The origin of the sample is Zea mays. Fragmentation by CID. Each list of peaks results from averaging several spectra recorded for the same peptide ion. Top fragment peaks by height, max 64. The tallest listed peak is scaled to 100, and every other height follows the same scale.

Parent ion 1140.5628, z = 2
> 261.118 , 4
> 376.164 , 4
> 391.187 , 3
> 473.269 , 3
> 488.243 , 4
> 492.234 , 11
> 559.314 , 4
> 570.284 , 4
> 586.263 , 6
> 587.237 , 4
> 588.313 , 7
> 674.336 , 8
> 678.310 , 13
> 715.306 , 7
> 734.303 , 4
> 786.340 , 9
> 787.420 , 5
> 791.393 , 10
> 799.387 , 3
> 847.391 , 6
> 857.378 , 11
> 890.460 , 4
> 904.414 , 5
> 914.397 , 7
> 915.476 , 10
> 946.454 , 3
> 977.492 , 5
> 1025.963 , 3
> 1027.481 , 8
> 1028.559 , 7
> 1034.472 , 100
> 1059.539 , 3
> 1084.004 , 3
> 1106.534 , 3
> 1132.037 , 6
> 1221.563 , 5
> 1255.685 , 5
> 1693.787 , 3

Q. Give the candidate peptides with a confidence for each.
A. LVPYNPDFLDESVLWTESR
Reliability: 99%

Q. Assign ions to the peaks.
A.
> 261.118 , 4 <int(PY)>
> 376.164 , 4 <?>
> 391.187 , 3 <y3>
> 473.269 , 3 <b4>
> 488.243 , 4 <?>
> 492.234 , 11 <y4>
> 559.314 , 4 <?>
> 570.284 , 4 <b5-NH3>
> 586.263 , 6 <?>
> 587.237 , 4 <int(PYNPD)>
> 588.313 , 7 <?>
> 674.336 , 8 <?>
> 678.310 , 13 <y5>
> 715.306 , 7 <?>
> 734.303 , 4 <int(PYNPDF)>
> 786.340 , 9 <?>
> 787.420 , 5 <?>
> 791.393 , 10 <y6>
> 799.387 , 3 <b7>
> 847.391 , 6 <y14^2>
> 857.378 , 11 <?>
> 890.460 , 4 <y7>
> 904.414 , 5 <y15^2>
> 914.397 , 7 <?>
> 915.476 , 10 <?>
> 946.454 , 3 <b8>
> 977.492 , 5 <y8>
> 1025.963 , 3 <y17-NH3^2>
> 1027.481 , 8 <?>
> 1028.559 , 7 <?>
> 1034.472 , 100 <y17^2>
> 1059.539 , 3 <b9>
> 1084.004 , 3 <y18^2>
> 1106.534 , 3 <y9>
> 1132.037 , 6 <prec-NH3^2>
> 1221.563 , 5 <y10>
> 1255.685 , 5 <?>
> 1693.787 , 3 <y14>

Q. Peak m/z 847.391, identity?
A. m/z 847.391, ion y14^2, the last 14 residues (PDFLDESVLWTESR), charge 2+.

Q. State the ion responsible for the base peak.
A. The peak at m/z 1034.472 is the ion y17^2, which here means the last 17 residues (PYNPDFLDESVLWTESR), charge 2+.

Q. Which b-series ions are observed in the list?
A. b4, b7, b8 and b9.